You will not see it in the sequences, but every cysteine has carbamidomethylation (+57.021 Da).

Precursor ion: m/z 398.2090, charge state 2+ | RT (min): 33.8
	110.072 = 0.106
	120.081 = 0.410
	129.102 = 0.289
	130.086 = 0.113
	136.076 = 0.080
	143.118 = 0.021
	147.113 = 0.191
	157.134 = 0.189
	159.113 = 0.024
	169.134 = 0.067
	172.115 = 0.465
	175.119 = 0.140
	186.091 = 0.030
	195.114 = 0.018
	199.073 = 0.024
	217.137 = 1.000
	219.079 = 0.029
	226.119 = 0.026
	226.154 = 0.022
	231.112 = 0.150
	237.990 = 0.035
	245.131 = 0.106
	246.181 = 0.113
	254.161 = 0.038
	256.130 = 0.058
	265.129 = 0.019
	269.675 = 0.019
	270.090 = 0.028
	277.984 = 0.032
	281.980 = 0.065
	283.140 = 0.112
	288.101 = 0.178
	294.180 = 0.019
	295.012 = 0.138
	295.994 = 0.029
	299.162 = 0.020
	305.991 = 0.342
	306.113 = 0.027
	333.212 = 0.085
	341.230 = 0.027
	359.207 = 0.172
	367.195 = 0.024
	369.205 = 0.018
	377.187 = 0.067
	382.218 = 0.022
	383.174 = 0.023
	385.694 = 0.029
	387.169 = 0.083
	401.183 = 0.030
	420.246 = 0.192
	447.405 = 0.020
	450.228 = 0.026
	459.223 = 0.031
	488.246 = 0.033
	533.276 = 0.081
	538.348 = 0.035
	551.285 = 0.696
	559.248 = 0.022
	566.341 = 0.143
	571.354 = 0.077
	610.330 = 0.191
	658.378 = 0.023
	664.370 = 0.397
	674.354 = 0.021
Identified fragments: y1 +K (147.113) | y2 +V (246.181) | y3 +S (333.212) | y4 +S (420.246) | y5 +M (551.285) | y6 +L (664.370) | b2 +ML (245.131) | y1-H2O (129.102) | y1-NH3 (130.086) | y5-H2O (533.276) | a2 (217.137) | int MS (219.079) | int MSS-H2O (288.101) | int MSS (306.113)
Proposed peptides:
1) MLMSSVK | secure
Modifications: none
Elemental formula: C33H62N8O10S2
Calculated mass: 794.4030 Da
Neutral mass: 794.403 Da
Order taken from the database: none

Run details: The sample was taken from Homo sapiens. Digestion was done with trypsin. Fragmentation | HCD.